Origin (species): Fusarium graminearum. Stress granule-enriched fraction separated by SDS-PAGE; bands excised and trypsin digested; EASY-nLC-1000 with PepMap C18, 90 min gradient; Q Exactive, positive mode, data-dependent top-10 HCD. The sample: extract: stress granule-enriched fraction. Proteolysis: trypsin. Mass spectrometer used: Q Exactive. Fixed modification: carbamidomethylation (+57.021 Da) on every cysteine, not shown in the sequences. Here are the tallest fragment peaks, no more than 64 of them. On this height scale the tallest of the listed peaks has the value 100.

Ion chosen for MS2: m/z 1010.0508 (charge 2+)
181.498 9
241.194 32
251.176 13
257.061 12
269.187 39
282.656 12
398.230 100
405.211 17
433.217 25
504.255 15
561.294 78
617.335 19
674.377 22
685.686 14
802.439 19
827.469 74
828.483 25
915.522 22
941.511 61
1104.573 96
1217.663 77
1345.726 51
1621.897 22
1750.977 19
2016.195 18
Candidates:
- [+42.0106]-ILEYLQIYNPILASGNR (confidence 90%)
Modifications: acetylation on the N-terminus
Elemental formula: C93H147N23O27
Theoretical neutral mass: 2018.0837 Da
Mass error: +1.7 ppm
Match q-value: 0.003
Organism: Gibberella zeae
Observed mass: 2018.087 Da
Order not shown by the fragments: I1-L2, P10-I11, S14-R17
Ions assigned:
m/z 241.19: a2
m/z 251.18: b2-H2O
m/z 269.19: b2
m/z 398.23: b3
m/z 433.22: y4
m/z 504.26: y5
m/z 561.29: b4
m/z 617.34: y6
m/z 674.38: b5
m/z 802.44: b6
m/z 827.47: y8
m/z 915.52: b7
m/z 941.51: y9
m/z 1104.57: y10
m/z 1217.66: y11
m/z 1345.73: y12